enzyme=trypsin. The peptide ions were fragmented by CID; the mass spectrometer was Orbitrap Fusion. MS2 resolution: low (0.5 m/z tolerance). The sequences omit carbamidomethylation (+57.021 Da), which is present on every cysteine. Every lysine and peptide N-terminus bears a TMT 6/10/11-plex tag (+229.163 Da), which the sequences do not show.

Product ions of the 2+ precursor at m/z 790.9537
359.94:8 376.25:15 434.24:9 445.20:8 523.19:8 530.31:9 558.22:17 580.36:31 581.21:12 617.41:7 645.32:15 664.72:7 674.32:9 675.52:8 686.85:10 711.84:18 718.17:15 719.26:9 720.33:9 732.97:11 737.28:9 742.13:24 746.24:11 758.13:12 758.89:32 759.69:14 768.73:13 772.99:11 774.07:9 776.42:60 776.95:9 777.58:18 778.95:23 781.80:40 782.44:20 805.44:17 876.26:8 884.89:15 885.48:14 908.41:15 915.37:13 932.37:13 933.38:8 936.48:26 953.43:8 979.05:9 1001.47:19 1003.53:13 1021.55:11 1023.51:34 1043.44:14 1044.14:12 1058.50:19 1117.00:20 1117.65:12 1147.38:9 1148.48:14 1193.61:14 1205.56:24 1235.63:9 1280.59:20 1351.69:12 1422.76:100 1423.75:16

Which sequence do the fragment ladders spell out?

The precursor m/z of 790.9537 at charge 2+ translates to a neutral mass of 1579.893 Da.

We read the y series from the C-terminus, starting from water plus a proton (19.018):
y1 376.25: +357.23 = K(+229.16)
y2 523.19: +146.94 = F
y3 580.36: +57.17 = G
y5 776.42: +196.06 = perhaps P + V (order unknown)
y6 936.48: +160.06 = C(+57.02)
y7 1023.51: +87.03 = S
y9 1193.61: +170.10 = perhaps A + V, or G + L/I (order unknown)
y10 1280.59: +86.98 = S
Delta mass, final y ion to intact peptide (MH+): 300.31 = A with the terminal +229.16

b series, N-terminal residue first, counted from a proton (1.007):
b ion 445.20: +444.19 = perhaps N + T, or Q + S, after taking off the terminal +229.16 (order unknown)
b ion 558.22: +113.02 = L/I
b ion 645.32: +87.10 = S
b ion 805.44: +160.12 = C(+57.02)
b ion 1001.47: +196.03 = perhaps P + V (order unknown)
b ion 1058.50: +57.03 = G
b ion 1205.56: +147.06 = F
Interval from the last b ion to the full peptide (MH+ less H2O): 357.33 = K(+229.16)

From b 445.20, y 1193.61 and the neutral mass: 56.90 = G

What the steps support is ASGLSC<gap 196.03>GFK; they leave the rest open. L = Leu or Ile.

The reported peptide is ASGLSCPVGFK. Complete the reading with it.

Gap 196.03 -> PV (196.121)
The whole peptide comes to 1579.880 Da, against 1579.893 measured.

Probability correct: 0.99
Peak labels: y1 (376.25); y2 (523.19); y3 (580.36); y5 (776.42); y6 (936.48); y7 (1023.51); y9 (1193.61); y10 (1280.59); b3 (445.20); b4 (558.22); b5 (645.32); b6 (805.44); b8 (1001.47); b9 (1058.50); b10 (1205.56); a4 (530.31); a5 (617.41); prec-18^2 (781.80); y3 M+1 (581.21)